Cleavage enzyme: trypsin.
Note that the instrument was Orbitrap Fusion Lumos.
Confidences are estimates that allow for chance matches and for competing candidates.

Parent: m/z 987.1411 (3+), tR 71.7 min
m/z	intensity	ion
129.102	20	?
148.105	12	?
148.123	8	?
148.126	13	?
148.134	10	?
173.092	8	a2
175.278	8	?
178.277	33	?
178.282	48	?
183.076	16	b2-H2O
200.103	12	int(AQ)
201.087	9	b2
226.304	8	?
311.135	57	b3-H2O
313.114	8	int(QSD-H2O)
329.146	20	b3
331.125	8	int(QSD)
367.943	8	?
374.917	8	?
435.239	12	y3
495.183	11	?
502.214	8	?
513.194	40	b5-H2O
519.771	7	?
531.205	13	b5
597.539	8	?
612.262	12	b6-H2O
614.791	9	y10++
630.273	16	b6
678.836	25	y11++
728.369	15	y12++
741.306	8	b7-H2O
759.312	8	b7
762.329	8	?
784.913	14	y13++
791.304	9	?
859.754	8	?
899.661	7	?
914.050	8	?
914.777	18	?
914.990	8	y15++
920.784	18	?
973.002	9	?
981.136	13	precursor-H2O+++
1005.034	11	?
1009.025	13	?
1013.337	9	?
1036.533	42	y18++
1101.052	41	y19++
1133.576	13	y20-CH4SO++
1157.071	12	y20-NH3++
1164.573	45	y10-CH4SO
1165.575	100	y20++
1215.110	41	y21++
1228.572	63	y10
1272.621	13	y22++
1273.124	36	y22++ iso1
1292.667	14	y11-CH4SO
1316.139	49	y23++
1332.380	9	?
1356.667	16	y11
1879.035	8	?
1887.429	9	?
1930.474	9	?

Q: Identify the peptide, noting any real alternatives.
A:
1. EAQSDVEEGADFLIVKPSLSYMDIM(+15.99)R (highly likely)
2. EAQSDVEEGADFLIVKPSLSYM(+15.99)DIMR (less likely)
Too few site-determining ions to place the modification firmly.